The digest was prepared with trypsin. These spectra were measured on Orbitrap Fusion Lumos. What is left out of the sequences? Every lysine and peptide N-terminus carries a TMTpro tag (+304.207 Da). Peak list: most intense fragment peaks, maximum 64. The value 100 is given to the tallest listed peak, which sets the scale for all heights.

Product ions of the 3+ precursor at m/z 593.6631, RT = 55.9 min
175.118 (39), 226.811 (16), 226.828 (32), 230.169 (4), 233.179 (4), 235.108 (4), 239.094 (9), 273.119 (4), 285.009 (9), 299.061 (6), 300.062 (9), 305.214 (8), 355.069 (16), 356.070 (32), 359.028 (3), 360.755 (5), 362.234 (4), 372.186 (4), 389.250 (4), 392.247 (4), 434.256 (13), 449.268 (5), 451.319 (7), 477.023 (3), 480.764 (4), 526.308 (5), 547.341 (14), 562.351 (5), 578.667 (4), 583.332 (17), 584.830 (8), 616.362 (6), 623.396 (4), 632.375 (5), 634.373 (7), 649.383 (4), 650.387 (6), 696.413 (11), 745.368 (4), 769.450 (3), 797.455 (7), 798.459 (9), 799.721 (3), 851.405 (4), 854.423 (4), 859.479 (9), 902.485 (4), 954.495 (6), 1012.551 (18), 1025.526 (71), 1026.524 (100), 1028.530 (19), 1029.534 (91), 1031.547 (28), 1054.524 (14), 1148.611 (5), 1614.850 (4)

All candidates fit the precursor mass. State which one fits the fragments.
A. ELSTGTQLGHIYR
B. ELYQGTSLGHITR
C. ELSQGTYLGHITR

Choice C, ELSQGTYLGHITR.

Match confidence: confident
Fragment ions: {"175.118": "y1", "305.214": "cleaved tag", "389.250": "y3", "434.256": "b1", "480.764": "y8^2+", "526.308": "y4", "547.341": "b2", "583.332": "y5", "616.362": "b3-H2O", "634.373": "b3", "696.413": "y6", "859.479": "y7", "902.485": "b6-H2O"}